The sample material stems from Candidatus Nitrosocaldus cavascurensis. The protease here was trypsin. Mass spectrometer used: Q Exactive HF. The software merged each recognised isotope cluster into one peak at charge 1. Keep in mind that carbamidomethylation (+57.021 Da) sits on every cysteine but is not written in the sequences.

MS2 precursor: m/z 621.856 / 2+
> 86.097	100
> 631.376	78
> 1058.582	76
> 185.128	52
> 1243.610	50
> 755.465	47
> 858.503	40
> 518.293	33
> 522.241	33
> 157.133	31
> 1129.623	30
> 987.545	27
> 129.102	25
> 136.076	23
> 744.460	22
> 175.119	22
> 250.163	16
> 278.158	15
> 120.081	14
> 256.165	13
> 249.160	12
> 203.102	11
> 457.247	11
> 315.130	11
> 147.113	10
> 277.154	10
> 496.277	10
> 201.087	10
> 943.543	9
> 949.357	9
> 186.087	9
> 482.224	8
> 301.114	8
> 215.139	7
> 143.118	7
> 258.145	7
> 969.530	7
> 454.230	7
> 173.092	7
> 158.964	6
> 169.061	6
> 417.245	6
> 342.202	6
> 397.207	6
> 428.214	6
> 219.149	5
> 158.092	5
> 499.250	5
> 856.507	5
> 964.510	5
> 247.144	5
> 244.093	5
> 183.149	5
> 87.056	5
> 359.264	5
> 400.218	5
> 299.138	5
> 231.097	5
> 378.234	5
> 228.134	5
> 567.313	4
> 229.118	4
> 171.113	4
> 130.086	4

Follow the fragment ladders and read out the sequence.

Precursor m/z 621.856 at 2+ works out to 1241.697 Da neutral mass.

y series, read from the C-terminus, starting from water plus a proton (19.018):
y1 175.119: +156.101 = R
y3 417.245: +242.126 = possibly E + L/I, or K + N (order not shown)
y4 518.293: +101.048 = T
y5 631.376: +113.083 = L/I
y6 744.460: +113.084 = L/I
y7 858.503: +114.043 = N
y8 987.545: +129.042 = E
y9 1058.582: +71.037 = A
y10 1129.623: +71.041 = A
Delta (MH+ - last y): 113.08 = L/I

In the b series, reading runs from the N-terminus and begins at a proton (1.007):
b2 185.128: +184.121 = possibly A + L/I (order not shown)
b3 256.165: +71.037 = A
b5 499.250: +243.085 = possibly D + Q, or E + N, or G + W (order not shown)

From these steps alone: LAAENLLT[gap 242.126]R. Mass does not tell L from I, so L stands for either.

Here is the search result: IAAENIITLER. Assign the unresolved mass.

Gap 242.126 -> LE (242.127)
Peptide mass: 1241.698 Da (calculated).

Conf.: confident
Peak labels: y1+ (175.119); y3+ (417.245); y4+ (518.293); y5+ (631.376); y6+ (744.460); y7+ (858.503); y8+ (987.545); y9+ (1058.582); y10+ (1129.623); b2+ (185.128); b3+ (256.165); b5+ (499.250); y1-NH3+ (158.092); y3-NH3+ (400.218); y8-H2O+ (969.530); b5-NH3+ (482.224); a2+ (157.133); int AE-CO (173.092); int AE (201.087); int IT (215.139); int NI (228.134); int EN (244.093); int AEN (315.130); int AENI (428.214); imm(L/I) (86.097); imm(N) (87.056)